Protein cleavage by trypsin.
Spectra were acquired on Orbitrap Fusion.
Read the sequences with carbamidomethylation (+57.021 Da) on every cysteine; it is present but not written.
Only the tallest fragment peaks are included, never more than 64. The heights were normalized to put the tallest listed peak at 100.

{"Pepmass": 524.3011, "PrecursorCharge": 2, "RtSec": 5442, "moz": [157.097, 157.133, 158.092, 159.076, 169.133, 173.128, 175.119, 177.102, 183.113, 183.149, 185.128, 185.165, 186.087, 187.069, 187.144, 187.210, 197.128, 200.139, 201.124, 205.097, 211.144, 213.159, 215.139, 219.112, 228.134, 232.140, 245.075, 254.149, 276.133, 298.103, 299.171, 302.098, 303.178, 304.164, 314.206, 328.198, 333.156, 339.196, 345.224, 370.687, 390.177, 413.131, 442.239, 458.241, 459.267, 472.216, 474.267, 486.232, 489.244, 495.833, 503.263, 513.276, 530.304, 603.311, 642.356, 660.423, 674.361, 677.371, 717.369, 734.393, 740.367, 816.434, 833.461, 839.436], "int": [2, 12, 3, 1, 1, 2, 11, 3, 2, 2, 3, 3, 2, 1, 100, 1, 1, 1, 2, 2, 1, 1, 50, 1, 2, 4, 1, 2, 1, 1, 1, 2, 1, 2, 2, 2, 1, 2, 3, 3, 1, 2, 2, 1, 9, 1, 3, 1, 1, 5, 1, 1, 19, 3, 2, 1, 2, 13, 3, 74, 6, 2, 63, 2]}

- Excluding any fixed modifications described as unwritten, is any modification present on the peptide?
  Modifications to report: none.

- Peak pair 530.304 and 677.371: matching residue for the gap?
  It works out to 147.067, which fits phenylalanine (F) (residue mass 147.068).

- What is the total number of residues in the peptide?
  Residues: 10.

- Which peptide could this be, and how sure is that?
  TLVGFANLGR
Est. probability: 99%
Lower-ranked matches: none

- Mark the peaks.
    175.119 y1 +R
  232.140 y2 +G
  345.224 y3 +L
  459.267 y4 +N
  530.304 y5 +A
  677.371 y6 +F
  734.393 y7 +G
  833.461 y8 +V
  215.139 b2 +TL
  314.206 b3 +V
  158.092 y1-NH3
  328.198 y3-NH3
  442.239 y4-NH3
  513.276 y5-NH3
  717.369 y7-NH3
  816.434 y8-NH3
  197.128 b2-H2O
  187.144 a2
  157.097 internal-VG
  177.102 internal-GF-CO
  185.165 internal-LV-CO
  186.087 internal-AN
  200.139 internal-NL-CO
  205.097 internal-GF
  213.159 internal-LV
  219.112 internal-FA
  228.134 internal-NL
  276.133 internal-GFA
  299.171 internal-ANL
  304.164 internal-VGF
  333.156 internal-FAN
  390.177 internal-GFAN

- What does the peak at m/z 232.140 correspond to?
  Peak m/z 232.140 -> y2: the last 2 residues (GR), charge 1+.

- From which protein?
  Glycosyl transferase, group 2 family protein (SPO2651, Q5LQ45, Ruegeria pomeroyi), residues 335 to 344.